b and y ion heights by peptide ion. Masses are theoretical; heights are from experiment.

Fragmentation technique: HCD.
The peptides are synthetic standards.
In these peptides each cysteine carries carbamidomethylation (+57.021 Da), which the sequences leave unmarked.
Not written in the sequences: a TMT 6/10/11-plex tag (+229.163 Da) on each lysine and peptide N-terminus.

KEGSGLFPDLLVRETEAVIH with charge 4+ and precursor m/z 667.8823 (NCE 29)
(156.077;999) (y1+)
(269.161;250) (y2+)
(589.353;125) (b7++)
(640.372;375) (y11++)
(667.391;125) (b14+++)
(695.393;500) (b9++)
(767.767;375) (b17+++)
(800.789;874) (b18+++)
(838.484;624) (b19+++)

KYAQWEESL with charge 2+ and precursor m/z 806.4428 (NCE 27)
(132.102;20) (y1+)
(219.134;60) (y2+)
(348.177;30) (y3+)
(475.297;190) (b4++)
(477.219;10) (y4+)
(568.337;190) (b5++)
(587.428;70) (b1+)
(632.858;559) (b6++)
(663.298;40) (y5+)
(697.379;999) (b7++)
(740.895;629) (b8++)
(791.357;20) (y6+)
(821.529;70) (b3+)
(949.587;100) (b4+)
(1135.666;40) (b5+)
(1264.709;30) (b6+)
(1393.752;10) (b7+)

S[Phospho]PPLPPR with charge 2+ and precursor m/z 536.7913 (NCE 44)
(175.119;430) (y1+)
(272.172;110) (y2+)
(290.184;20) (y5++)
(338.711;70) (y6++)
(369.224;500) (y3+)
(397.169;569) (b1+)
(482.309;70) (y4+)
(494.221;20) (b2+)
(579.361;410) (y5+)
(591.274;20) (b3+)
(676.414;999) (y6+)
(704.358;110) (b4+)

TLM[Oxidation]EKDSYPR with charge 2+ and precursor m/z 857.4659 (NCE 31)
(175.119;40) (y1+)
(272.172;110) (y2+)
(331.218;80) (b1+)
(435.235;50) (y3+)
(444.302;70) (b2+)
(497.780;50) (y6++)
(522.267;999) (y4+)
(591.337;20) (b3+)
(596.836;30) (b6++)
(637.294;30) (y5+)
(692.361;30) (y9++)
(720.380;40) (b4+)
(721.884;30) (b8++)
(770.410;20) (b9++)
(994.552;100) (y6+)
(1077.638;10) (b5+)
(1123.594;50) (y7+)
(1192.665;340) (b6+)
(1270.630;30) (y8+)
(1279.697;10) (b7+)
(1383.714;20) (y9+)
(1442.760;30) (b8+)
(1539.813;30) (b9+)

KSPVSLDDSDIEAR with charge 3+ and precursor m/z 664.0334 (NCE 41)
(175.119;559) (y1+)
(246.156;999) (y2+)
(294.218;160) (b1++)
(337.734;400) (b2++)
(375.199;90) (y3+)
(386.260;80) (b3++)
(403.188;10) (y7++)
(435.794;390) (b4++)
(479.310;390) (b5++)
(488.283;699) (y4+)
(535.852;100) (b6++)
(587.428;130) (b1+)
(593.366;320) (b7++)
(603.310;50) (y5+)
(650.879;360) (b8++)
(674.460;70) (b2+)
(690.342;440) (y6+)
(694.395;80) (b9++)
(751.909;649) (b10++)
(805.369;270) (y7+)
(808.451;30) (b11++)
(870.581;30) (b4+)
(872.972;20) (b12++)
(908.491;20) (b13++)
(920.396;130) (y8+)
(957.613;30) (b5+)
(1033.480;60) (y9+)
(1120.512;160) (y10+)
(1185.724;10) (b7+)
(1219.580;30) (y11+)
(1316.633;90) (y12+)
(1403.665;60) (y13+)
(1502.810;20) (b10+)

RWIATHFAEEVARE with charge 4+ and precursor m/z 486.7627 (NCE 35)
(193.639;10) (b1++)
(304.162;20) (y2+)
(332.198;110) (b6+++)
(375.199;130) (y3+)
(378.740;30) (b4++)
(381.220;80) (b7+++)
(386.271;10) (b1+)
(404.900;60) (b8+++)
(429.263;210) (b5++)
(447.914;60) (b9+++)
(474.267;200) (y4+)
(490.928;30) (b10+++)
(497.793;999) (b6++)
(571.327;50) (b7++)
(603.310;210) (y5+)
(606.846;40) (b8++)
(671.367;30) (b9++)
(732.352;230) (y6+)
(735.888;20) (b10++)
(756.472;10) (b4+)
(803.389;190) (y7+)
(857.519;60) (b5+)
(950.458;20) (y8+)